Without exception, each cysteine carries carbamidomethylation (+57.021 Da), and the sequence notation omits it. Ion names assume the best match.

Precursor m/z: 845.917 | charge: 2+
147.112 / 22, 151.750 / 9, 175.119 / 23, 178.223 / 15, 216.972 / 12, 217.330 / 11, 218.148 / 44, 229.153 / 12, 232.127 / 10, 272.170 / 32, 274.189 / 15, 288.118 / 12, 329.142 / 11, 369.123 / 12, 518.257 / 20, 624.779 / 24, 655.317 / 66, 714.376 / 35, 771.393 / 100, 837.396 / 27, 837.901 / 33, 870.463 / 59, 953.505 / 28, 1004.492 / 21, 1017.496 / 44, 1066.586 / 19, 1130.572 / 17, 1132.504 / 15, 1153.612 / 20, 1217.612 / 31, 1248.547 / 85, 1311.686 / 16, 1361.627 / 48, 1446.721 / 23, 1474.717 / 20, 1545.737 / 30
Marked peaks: 175.12 y1 +R; 274.19 y2 +V; 518.26 y4 +DE; 714.38 y6 +PV; 771.39 y7 +G; 870.46 y8 +V; 1017.50 y9 +M(ox); 1130.57 y10 +L; 1217.61 y11 +S; 953.51 y9-CH4SO; 1066.59 y10-CH4SO; 1153.61 y11-CH4SO; 1311.69 y13-CH4SO; 837.40 precursor-NH3 2+; 837.90 precursor-NH3 2+ isotope
Best candidate: VDTGTSLM(ox)VGPVDEVR
Probability: 0.99
Runners-up: n/a
Mods: oxidation on M8; Formula: C70H119N19O27S; Calculated mass: 1689.8244 Da; Matched intensity: 48%; Bonds covered: 9 of 15; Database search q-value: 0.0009; Source protein: Cathepsin D (CTSD, P07339); Position in protein: 294-309; Species: Homo sapiens; Specificity: one end was not made by the enzyme; Residues whose order the peaks leave open: V1-T5, P11-V12, D13-E14

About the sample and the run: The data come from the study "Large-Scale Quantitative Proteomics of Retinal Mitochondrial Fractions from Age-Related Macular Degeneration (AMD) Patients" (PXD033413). The sample material stems from Homo sapiens. Experimental condition: material: retinal pigment epithelium, organelle-enriched fraction; clinical group: early AMD (Minnesota Grading System stage 2). Digestion of the proteins employed trypsin. For these measurements the instrument was Orbitrap Fusion Lumos.